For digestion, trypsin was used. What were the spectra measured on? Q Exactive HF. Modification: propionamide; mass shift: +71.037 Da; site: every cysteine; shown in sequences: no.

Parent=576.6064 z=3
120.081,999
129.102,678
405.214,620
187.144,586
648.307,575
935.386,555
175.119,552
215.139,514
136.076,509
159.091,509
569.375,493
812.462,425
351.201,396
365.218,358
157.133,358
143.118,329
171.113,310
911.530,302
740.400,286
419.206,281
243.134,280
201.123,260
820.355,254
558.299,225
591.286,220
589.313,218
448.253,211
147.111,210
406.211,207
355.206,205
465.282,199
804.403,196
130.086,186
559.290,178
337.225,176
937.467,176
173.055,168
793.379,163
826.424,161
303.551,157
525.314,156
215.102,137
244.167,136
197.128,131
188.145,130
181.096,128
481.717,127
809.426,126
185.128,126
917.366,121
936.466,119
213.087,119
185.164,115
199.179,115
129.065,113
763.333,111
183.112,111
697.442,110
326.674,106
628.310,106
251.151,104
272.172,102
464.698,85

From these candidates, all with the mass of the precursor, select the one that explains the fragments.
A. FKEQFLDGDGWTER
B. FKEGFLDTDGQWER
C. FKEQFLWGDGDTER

FKEQFLDGDGWTER (A). Per candidate, the matched b and y ions number 7 for A, 3 for B and 3 for C.

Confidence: confident
Peak labels: F immonium (120.081), b3 (405.214), y5 (648.307), y8 (935.386), y1 (175.119), W immonium (159.091), y7 (820.355), y4 (591.286), y8-H2O (917.366), y6 (763.333)